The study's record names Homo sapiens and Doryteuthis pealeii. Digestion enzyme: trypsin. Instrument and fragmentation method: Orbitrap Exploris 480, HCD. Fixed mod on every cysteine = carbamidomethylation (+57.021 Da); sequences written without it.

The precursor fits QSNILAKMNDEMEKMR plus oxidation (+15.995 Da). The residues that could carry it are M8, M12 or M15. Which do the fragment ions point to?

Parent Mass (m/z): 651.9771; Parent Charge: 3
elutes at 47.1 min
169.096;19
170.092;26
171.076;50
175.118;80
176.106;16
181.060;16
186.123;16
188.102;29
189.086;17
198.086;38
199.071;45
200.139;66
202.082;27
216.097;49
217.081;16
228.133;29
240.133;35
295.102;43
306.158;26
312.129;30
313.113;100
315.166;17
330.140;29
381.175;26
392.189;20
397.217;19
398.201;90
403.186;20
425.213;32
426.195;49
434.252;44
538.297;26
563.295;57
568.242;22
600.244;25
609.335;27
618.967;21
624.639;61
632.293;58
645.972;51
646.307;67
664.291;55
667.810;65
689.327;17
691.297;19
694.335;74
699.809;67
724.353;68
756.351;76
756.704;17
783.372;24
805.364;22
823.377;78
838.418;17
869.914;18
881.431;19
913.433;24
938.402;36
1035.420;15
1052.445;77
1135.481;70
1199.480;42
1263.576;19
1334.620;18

The modification lies on M8, hence QSNILAKM(+15.99)NDEMEKMR. The observation of y5 at 694.335, y6 at 823.377 and y8 at 1052.445 is consistent with M8 and inconsistent with M12. M8 fits y5 at 694.335, y6 at 823.377 and y8 at 1052.445; the alternative, M15, fails to.

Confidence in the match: high, 99%
Labelled peaks: 175.118 y1 +R, 306.158 y2 +M, 434.252 y3 +K, 563.295 y4 +E, 694.335 y5 +M, 823.377 y6 +E, 938.402 y7 +D, 1052.445 y8 +N, 1199.480 y9 +M(+15.99), 600.244 y9++, 664.291 y10++ +K, 699.809 y11++ +A, 756.351 y12++ +L, 869.914 y14++ +NI, 913.433 y15++ +S, 216.097 b2 +QS, 330.140 b3 +N, 805.364 y6-H2O, 403.186 y6-H2O++, 1035.420 y8-NH3, 1135.481 y9-CH4SO, 568.242 y9-CH4SO++, 1263.576 y10-CH4SO, 632.293 y10-CH4SO++, 1334.620 y11-CH4SO, 667.810 y11-CH4SO++, 691.297 y11-NH3++, 724.353 y12-CH4SO++, 881.431 y15-CH4SO++, 198.086 b2-H2O, 199.071 b2-NH3, 312.129 b3-H2O, 313.113 b3-NH3, 425.213 b4-H2O, 426.195 b4-NH3, 538.297 b5-H2O, 609.335 b6-H2O, 188.102 a2, 645.972 parent-H2O+++, 200.139 internal-AK, 202.082 internal-SN, 228.133 internal-NI, 315.166 internal-SNI, 646.307 parent-H2O+++ M+1